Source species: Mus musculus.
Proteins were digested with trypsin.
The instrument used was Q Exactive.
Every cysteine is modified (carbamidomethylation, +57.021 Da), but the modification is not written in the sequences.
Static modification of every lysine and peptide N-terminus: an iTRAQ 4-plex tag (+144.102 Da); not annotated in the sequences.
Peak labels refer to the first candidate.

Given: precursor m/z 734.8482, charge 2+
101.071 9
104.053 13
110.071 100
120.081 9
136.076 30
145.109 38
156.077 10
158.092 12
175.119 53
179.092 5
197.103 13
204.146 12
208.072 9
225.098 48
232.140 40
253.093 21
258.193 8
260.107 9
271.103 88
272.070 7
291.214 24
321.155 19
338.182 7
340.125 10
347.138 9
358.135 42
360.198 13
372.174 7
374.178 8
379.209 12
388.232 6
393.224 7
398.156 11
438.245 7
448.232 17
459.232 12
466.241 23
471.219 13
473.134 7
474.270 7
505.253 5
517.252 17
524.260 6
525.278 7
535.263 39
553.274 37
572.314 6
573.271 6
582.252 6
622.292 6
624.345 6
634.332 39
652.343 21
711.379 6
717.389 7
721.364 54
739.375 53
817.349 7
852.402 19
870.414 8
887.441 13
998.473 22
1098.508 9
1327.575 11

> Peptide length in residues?
It contains 12 residues.

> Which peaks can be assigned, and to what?
Imm-H (110.071), y2 (271.103), b6-18 (721.364), b6 (739.375), internal SH (225.098), y3 (358.135), b1 (232.140), b4-18 (535.263), b5-18 (634.332), intact tag (145.109), b4 (553.274), b3 (466.241), b8 (998.473), b5 (652.343), y2-18 (253.093), b7-18 (852.402), b3-18 (448.232), Imm-M (104.053), internal SH-28 (197.103), y4 (471.219), b2 (379.209), a1 (204.146), y3-18 (340.125), Imm-Q (101.071), Imm-F (120.081), internal MQ (260.107), internal SMQ (347.138), b7 (870.414), y7 (817.349), a3 (438.245), a4 (525.278), internal LSH (338.182), a5 (624.345), y5-17 (582.252), a6 (711.379)

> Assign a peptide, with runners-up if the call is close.
SFSSVSMQLSHD (0.99)

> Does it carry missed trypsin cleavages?
No.